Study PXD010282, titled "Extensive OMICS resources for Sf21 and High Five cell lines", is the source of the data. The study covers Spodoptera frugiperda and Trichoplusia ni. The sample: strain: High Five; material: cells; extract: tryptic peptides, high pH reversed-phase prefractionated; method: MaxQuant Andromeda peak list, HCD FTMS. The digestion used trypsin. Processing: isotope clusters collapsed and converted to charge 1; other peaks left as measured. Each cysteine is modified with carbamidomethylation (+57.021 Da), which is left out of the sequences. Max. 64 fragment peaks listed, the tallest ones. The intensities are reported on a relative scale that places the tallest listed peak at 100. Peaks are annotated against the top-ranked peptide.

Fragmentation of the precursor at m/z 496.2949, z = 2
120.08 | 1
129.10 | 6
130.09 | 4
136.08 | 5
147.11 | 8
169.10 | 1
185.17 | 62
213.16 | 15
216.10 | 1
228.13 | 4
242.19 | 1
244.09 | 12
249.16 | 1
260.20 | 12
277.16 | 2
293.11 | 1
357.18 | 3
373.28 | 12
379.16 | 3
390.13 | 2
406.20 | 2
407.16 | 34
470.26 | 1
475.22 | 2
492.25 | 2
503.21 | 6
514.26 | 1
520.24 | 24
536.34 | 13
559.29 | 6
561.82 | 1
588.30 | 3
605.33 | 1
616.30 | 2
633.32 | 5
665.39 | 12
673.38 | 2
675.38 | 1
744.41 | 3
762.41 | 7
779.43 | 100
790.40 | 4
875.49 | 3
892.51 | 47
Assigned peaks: 147.11: y1 +K; 260.20: y2 +L; 373.28: y3 +L; 536.34: y4 +Y; 665.39: y5 +E; 779.43: y6 +N; 892.51: y7 +L; 213.16: b2 +VL; 129.10: y1-H2O; 130.09: y1-NH3; 242.19: y2-H2O; 762.41: y6-NH3; 875.49: y7-NH3; 185.17: a2; 216.10: internal-NE-CO; 228.13: internal-LN; 244.09: internal-NE; 249.16: internal-YL-CO; 277.16: internal-YL; 293.11: internal-EY; 357.18: internal-LNE; 406.20: internal-EYL; 407.16: internal-NEY; 520.24: internal-LNEY; 136.08: immonium Y
ID: VLNEYLLK [0.99]
Precursor mass error: +0.3 ppm